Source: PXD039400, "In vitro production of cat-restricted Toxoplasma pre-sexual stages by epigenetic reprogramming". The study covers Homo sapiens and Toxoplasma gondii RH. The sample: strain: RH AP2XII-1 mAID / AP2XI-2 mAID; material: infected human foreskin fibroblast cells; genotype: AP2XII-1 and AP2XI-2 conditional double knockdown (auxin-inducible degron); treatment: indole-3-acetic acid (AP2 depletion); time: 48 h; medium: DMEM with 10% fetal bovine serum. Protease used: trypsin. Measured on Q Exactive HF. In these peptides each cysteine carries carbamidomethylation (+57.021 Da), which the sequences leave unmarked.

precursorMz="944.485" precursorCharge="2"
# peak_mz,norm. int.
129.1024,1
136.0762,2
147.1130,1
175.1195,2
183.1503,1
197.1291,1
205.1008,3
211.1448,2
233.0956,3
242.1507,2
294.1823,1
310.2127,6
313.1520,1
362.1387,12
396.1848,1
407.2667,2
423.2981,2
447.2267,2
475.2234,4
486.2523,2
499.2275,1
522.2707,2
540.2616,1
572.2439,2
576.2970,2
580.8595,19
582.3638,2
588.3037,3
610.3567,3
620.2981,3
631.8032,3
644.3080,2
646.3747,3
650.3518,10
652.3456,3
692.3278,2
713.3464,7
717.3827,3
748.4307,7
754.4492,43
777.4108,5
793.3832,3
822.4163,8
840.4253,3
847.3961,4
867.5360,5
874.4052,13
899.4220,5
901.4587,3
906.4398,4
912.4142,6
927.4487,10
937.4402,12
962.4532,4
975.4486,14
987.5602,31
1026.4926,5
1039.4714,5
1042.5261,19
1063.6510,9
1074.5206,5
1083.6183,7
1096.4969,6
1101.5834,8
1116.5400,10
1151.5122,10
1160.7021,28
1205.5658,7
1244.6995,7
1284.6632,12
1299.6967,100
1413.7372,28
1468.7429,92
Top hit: TMEINPTNPIMEELKK [99%]
Mods: none
Elemental formula: C81H138N20O27S2
Matched intensity: 32%
Cleavages seen: 9 of 15
From protein: Heat shock protein 90 (BN1205_082150, A0A0F7V6Y1)
Protein positions: 610-625
Neutral mass: 1886.955 Da
Order not shown by the fragments: T1-M2, P6-T7, P9-I10, E12-K15
Fragment assignments:
- 147.1130: y1
- 646.3747: y5
- 777.4108: y6
- 987.5602: y8
- 1101.5834: y9
- 1299.6967: y11
- 650.3518: y11(2+)
- 1413.7372: y12
- 233.0956: b2
- 362.1387: b3
- 475.2234: b4
- 129.1024: y1-18
- 572.2439: b5-17
- 205.1008: a2
- 447.2267: a4
- 313.1520: int(NPT)